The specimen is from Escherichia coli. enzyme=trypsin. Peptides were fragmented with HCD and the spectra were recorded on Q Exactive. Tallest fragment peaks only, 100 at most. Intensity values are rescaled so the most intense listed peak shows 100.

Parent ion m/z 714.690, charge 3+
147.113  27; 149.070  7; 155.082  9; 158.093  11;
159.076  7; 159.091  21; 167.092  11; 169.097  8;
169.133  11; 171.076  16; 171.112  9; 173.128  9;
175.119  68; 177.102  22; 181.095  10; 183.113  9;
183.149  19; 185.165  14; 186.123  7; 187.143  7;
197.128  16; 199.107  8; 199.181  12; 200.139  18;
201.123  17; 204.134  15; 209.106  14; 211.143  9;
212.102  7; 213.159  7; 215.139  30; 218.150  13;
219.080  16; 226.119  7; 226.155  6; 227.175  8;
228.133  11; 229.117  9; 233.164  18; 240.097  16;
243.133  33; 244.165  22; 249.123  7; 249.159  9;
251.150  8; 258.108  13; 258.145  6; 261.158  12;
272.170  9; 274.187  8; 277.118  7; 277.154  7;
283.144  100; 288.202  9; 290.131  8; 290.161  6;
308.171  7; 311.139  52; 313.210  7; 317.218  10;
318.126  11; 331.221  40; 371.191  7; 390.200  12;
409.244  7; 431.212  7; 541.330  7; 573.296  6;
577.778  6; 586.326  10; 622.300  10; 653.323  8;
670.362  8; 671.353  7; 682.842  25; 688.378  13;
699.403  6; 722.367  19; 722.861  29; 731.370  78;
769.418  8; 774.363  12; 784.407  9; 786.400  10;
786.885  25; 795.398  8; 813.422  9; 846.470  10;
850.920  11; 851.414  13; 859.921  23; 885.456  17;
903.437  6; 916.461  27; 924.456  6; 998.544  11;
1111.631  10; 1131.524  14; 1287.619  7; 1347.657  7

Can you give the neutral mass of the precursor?
That works out to 2141.048 Da: (m/z − 1.00728) × 3.

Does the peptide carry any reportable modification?
Modifications to report: none.

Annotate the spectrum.
y1	175.119
y2	331.221
y5	688.378
y9++	577.778
y11++	682.842
y12++	731.370
y13++	795.398
y14++	859.921
y15++	916.461
b2	311.139
y1-NH3	158.093
y2-H2O	313.210
y5-H2O	670.362
y5-NH3	671.353
y11-NH3	1347.657
y12-H2O++	722.367
y12-NH3++	722.861
y13-H2O++	786.400
y13-NH3++	786.885
y14-H2O++	850.920
y14-NH3++	851.414
a2	283.144
internal PL-CO	183.149
internal LT-CO	187.143
internal LT-H2O	197.128
internal LD-CO	201.123
internal PL	211.143
internal LT	215.139
internal QP	226.119
internal LD	229.117
internal FI-CO	233.164
internal EQ-H2O	240.097
internal IE	243.133
internal EQ	258.108
internal FI	261.158
internal IEQ	371.191
internal FIE	390.200
internal PPLT	409.244

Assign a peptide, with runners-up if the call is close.
YFIEQPPLTSYDELDRR, 99%

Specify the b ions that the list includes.
b2.